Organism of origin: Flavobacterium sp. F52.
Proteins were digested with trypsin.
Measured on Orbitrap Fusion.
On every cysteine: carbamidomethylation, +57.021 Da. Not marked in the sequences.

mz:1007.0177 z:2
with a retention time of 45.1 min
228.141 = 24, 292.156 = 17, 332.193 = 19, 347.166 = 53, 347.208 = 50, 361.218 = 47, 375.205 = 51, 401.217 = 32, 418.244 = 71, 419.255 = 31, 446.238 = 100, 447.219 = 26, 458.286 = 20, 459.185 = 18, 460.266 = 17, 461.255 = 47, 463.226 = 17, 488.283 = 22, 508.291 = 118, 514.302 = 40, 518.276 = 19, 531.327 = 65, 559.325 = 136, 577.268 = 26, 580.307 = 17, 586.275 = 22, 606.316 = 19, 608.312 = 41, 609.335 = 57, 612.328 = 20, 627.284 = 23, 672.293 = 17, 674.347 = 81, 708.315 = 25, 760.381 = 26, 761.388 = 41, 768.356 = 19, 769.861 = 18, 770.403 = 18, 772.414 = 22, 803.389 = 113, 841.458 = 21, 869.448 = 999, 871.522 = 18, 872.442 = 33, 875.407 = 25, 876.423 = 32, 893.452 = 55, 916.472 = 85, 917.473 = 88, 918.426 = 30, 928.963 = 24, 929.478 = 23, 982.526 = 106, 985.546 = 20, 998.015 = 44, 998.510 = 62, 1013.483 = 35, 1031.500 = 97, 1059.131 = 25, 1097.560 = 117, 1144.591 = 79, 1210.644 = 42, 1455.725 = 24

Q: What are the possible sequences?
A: {"GVAFALDELDIPYTFVSR": "confident"}

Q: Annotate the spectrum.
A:
361.218 y3
508.291 y4
609.335 y5
869.448 y7
982.526 y8
1097.560 y9
1210.644 y10
893.452 y15++
928.963 y16++
375.205 b4
446.238 b5
559.325 b6
674.347 b7
803.389 b8
916.472 b9
1031.500 b10
1144.591 b11
1013.483 b10-H2O
347.208 a4
418.244 a5
531.327 a6
998.015 prec-H2O++
998.510 prec-NH3++
332.193 int. FAL
447.219 int. FALD
917.473 b9 13C

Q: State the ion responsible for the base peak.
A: Peak m/z 869.448 -> y7: the last 7 residues (PYTFVSR), charge 1+.